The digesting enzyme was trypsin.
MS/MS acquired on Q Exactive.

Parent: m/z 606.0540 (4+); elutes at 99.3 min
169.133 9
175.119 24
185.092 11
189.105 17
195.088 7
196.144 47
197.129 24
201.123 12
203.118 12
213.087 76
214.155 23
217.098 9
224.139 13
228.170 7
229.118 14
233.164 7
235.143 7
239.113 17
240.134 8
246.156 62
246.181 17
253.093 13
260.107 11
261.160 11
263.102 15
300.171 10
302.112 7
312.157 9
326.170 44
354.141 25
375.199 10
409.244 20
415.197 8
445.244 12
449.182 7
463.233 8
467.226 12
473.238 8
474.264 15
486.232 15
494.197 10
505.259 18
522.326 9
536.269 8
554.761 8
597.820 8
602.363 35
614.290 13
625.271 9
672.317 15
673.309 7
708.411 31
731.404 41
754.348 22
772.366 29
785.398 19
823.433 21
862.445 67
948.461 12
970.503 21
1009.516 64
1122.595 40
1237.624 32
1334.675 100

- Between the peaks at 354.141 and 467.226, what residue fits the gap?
  Observed 113.085, residue mass 113.084, matched to leucine or isoleucine (L/I).

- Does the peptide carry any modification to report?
  Nope.

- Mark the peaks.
  175.119  y(1)
185.092  int(PD-CO)
201.123  int(DL-CO)
213.087  int(PD)
228.170  int(KV)
229.118  int(DL)
233.164  int(LF-CO)
239.113  b(2)
246.156  y(2)
253.093  int(HD)
260.107  int(GVC)
261.160  int(LF)
326.170  int(LPD)
354.141  b(3)
375.199  y(3)
467.226  b(4)
473.238  int(PDLF)
474.264  y(4)
505.259  y(8)^2
602.363  y(5)
614.290  b(5)
731.404  y(6)
754.348  b(7)-H2O
772.366  b(7)
862.445  y(7)
1009.516  y(8)
1122.595  y(9)
1237.624  y(10)
1334.675  y(11)

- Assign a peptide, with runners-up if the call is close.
  THDLFTGVCLPDLFMEKVEAR
Estimated probability: 0.99
Lower-ranked matches: none in contention
Likely co-fragmented peptide: QIFDWLYVK, charge 2, m/z 606.33; its peaks: y(2) 246.181, y(3) 409.244, y(4) 522.326, y(5) 708.411, y(6) 823.433, y(7) 970.503